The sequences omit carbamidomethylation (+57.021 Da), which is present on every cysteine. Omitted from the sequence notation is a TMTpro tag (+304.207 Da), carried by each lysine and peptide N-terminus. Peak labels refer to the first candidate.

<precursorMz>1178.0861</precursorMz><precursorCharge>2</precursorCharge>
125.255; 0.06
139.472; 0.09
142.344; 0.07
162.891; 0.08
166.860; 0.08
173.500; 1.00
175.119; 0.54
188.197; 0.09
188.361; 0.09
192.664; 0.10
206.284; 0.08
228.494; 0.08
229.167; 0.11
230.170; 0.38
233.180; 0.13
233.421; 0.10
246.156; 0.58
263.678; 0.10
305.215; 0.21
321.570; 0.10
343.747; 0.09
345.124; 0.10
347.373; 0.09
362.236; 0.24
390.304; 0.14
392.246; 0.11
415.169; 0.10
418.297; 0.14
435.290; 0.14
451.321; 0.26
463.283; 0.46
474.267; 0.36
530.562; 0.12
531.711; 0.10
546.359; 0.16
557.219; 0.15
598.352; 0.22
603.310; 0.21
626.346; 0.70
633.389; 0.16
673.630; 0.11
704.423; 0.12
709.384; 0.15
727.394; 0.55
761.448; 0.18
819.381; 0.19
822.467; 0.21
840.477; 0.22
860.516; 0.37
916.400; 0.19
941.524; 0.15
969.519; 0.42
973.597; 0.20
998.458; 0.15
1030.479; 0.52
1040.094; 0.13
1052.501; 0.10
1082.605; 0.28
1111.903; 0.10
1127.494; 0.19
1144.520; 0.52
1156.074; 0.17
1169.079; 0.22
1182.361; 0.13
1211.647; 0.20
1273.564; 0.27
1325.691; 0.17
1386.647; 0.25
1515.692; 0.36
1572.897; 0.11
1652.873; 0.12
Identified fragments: 175.119 (y1) | 246.156 (y2) | 305.215 (whole tag) | 362.236 (b1) | 435.290 (a2) | 463.283 (b2) | 474.267 (y4) | 557.219 (internal PNSEE) | 598.352 (a3) | 603.310 (y5) | 626.346 (b3) | 709.384 (b4-18) | 727.394 (b4) | 819.381 (y7) | 822.467 (b5-18) | 840.477 (b5) | 916.400 (y8-17) | 941.524 (a6) | 969.519 (b6) | 1030.479 (y9) | 1082.605 (b7) | 1127.494 (y10-17) | 1144.520 (y10) | 1169.079 (prec-18^2) | 1211.647 (b8) | 1273.564 (y11) | 1325.691 (b9) | 1386.647 (y12) | 1515.692 (y13)
Peptide candidates:
1. GTYTIELENPNSEEVEAR: secure, 99%
Modifications: only the fixed ones
Monoisotopic mass: 2354.1562 Da
Mass error: +0.6 ppm
Backbone bonds with an ion: 14 of 17
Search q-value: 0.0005

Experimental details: Species sampled: Rattus norvegicus. Sample details: material: whole brain. The digestion used trypsin. Which instrument and fragmentation? Orbitrap Fusion and HCD.